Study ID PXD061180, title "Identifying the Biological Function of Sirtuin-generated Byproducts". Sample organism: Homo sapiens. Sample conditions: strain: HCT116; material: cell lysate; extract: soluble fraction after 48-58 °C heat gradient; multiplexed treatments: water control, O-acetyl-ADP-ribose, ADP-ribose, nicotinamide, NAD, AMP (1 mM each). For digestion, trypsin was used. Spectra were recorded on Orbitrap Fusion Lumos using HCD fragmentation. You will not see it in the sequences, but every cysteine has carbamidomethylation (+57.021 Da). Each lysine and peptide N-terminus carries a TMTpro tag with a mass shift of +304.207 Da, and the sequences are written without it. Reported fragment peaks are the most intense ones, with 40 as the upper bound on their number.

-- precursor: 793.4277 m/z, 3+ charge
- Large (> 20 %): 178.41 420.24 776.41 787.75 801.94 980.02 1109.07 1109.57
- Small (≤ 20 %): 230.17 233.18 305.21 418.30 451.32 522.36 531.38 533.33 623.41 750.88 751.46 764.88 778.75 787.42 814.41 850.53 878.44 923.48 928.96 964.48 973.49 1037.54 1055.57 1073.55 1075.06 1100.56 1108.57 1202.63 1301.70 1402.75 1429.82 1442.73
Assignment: DIQDSLTVSNEVQTAK + a sodium ion in place of a proton (+21.982 Da) (site open) [good, 90%]
From protein: F-actin-capping protein subunit alpha-2 (CAPZA2, P47755)
Measured neutral mass: 2377.261 Da
Assignments: intact tag 305.21; b1+ 420.24; y1+ 451.32; y2+ 522.36; b2+ 533.33; y3+ 623.41; y4+ 751.46; b4+ 776.41; precursor-H2O+++ 787.42; precursor-NH3+++ 787.75; y12++ 801.94; y5+ 850.53; y14++ 923.48; y15++ 980.02; y8+ 1202.63; y9+ 1301.70; y10+ 1402.75